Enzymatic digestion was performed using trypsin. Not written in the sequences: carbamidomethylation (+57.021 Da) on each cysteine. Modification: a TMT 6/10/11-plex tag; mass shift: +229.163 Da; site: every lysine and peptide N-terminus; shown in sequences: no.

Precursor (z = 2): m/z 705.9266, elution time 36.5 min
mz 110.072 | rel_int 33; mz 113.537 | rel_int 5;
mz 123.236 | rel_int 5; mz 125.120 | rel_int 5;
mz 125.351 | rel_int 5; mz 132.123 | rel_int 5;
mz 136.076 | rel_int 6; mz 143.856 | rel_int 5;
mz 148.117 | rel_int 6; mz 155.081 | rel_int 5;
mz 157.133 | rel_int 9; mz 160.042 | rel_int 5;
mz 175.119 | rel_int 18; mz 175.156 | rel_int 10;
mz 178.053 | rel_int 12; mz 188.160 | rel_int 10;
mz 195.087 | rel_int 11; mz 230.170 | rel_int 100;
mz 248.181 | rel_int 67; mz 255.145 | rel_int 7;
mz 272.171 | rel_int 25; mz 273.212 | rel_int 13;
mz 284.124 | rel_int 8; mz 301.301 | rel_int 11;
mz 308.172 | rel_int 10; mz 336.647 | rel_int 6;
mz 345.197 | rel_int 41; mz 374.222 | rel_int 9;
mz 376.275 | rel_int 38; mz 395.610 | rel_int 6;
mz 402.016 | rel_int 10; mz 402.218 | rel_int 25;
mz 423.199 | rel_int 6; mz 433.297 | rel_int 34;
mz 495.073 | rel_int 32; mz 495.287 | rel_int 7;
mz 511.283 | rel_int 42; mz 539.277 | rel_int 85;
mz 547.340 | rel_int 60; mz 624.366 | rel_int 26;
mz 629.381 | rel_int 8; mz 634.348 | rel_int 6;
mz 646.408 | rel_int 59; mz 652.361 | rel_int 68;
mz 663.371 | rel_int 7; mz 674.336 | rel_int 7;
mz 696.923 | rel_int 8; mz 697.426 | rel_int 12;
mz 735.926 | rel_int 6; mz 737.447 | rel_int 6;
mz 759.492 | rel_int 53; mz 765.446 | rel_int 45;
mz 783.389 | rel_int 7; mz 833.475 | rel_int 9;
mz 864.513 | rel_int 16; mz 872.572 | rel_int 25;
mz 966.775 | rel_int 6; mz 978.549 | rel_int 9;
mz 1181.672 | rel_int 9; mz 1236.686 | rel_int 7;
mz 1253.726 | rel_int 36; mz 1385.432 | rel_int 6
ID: DGHLIVNGK - almost certain
Modified residues: only the fixed ones
Elemental formula: C57[13C]8H109N15[15N]2O17
Mass error: -0.7 ppm
Share of listed intensity explained: 67%
Backbone bonds with an ion: 8 of 8
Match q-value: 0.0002
Order taken from the database: none
Peak annotations: 110.072: Imm-H, 195.087: internal GH, 230.170: whole tag, 308.172: internal GHL, 345.197: b1+, 374.222: a2+, 376.275: y1+, 402.218: b2+, 433.297: y2+, 511.283: a3+, 539.277: b3+, 547.340: y3+, 624.366: a4+, 629.381: y4-NH3+, 634.348: b4-H2O+, 646.408: y4+, 652.361: b4+, 696.923: parent-H2O++, 697.426: parent-H2O++ M+1, 737.447: a5+, 759.492: y5+, 765.446: b5+, 864.513: b6+, 872.572: y6+, 978.549: b7+